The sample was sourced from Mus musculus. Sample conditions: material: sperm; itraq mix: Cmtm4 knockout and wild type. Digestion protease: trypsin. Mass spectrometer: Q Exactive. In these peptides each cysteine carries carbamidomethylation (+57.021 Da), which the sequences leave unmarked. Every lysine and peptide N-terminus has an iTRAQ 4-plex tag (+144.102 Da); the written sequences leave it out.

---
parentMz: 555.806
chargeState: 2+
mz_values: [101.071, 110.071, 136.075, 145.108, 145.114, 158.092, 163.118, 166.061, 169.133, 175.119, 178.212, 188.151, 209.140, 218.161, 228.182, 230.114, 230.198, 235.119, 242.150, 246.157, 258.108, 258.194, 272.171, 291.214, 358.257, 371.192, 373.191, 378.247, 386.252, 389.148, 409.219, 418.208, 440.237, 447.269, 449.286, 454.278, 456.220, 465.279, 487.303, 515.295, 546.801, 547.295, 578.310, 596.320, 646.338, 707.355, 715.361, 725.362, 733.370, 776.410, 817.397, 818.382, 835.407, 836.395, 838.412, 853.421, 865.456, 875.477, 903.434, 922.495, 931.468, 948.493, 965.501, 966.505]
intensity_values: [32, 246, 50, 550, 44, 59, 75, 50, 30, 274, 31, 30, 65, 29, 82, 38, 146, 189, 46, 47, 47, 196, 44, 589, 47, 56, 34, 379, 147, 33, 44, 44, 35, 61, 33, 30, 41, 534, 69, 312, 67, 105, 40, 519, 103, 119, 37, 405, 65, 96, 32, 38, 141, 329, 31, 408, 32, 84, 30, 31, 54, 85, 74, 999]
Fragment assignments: y1 +K (291.21), y2 +S (378.25), y3 +S (465.28), y4 +M (596.32), y5 +E (725.36), y6 +Q (853.42), b1 +L (258.19), b2 +Q (386.25), b3 +E (515.30), b4 +M (646.34), b5 +S (733.37), y3-H2O (447.27), y4-H2O (578.31), y5-H2O (707.36), y6-H2O (835.41), y6-NH3 (836.40), y6-H2O++ (418.21), b5-H2O (715.36), a1 (230.20), a2 (358.26), a3 (487.30), precursor-H2O++ (546.80), precursor-NH3++ (547.30), internal QE-CO (230.11), internal QE (258.11), internal QEM (389.15), imm Q (101.07), cleaved tag (145.11)
Likeliest peptide: LQEMSSK (prob. 99%)
PTMs: only the fixed ones | Molecular formula: C41[13C]6H83N11[15N]2O15S | Explained intensity: 63% | Backbone bonds with an ion: 6 of 6 | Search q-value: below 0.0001 | Protein match: Fatty acid synthase (Fasn, P19096) | Neutral mass: 1109.597 Da